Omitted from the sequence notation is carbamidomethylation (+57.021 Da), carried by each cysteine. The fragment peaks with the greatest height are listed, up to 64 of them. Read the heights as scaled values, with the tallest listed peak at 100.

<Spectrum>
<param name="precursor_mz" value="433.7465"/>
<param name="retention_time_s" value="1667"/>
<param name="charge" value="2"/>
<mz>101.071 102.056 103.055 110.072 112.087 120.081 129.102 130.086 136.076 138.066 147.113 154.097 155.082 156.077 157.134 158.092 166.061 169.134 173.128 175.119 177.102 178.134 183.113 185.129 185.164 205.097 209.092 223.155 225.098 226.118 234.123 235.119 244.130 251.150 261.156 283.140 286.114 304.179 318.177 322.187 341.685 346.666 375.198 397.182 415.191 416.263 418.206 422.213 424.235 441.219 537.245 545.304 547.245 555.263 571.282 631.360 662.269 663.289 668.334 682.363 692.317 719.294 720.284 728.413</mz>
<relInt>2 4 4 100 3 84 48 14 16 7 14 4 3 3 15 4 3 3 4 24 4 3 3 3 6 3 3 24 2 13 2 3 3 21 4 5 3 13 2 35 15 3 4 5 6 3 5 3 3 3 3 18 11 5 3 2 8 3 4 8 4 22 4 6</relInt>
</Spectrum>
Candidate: ALHIGGGNK [high, 99%]
PTMs: none
Chemical formula: C37H63N13O11
Calculated monoisotopic mass: 865.4770 Da
Backbone bonds with an ion: 6 of 8
From protein: Dehydrin HIRD11 (HIRD11, Q9SLJ2)
Residues: 11-19
Observed mass: 865.478 Da
Residues whose order the peaks leave open: A1-L2, I4-G5
Fragment annotation:
| m/z | ion |
|---|---|
| 110.072 | immonium H |
| 129.102 | y1-H2O |
| 130.086 | y1-NH3 |
| 147.113 | y1 |
| 157.134 | a2 |
| 185.129 | b2 |
| 244.130 | y2-NH3 |
| 261.156 | y2 |
| 286.114 | int GGGN |
| 304.179 | b3-H2O |
| 318.177 | y3 |
| 322.187 | b3 |
| 341.685 | y7++ |
| 375.198 | y4 |
| 415.191 | y5-NH3 |
| 545.304 | y6 |
| 682.363 | y7 |

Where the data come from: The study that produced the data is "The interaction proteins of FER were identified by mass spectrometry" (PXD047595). Sample from Arabidopsis thaliana. Digest: trypsin. Run on Q Exactive Plus, fragmented with HCD.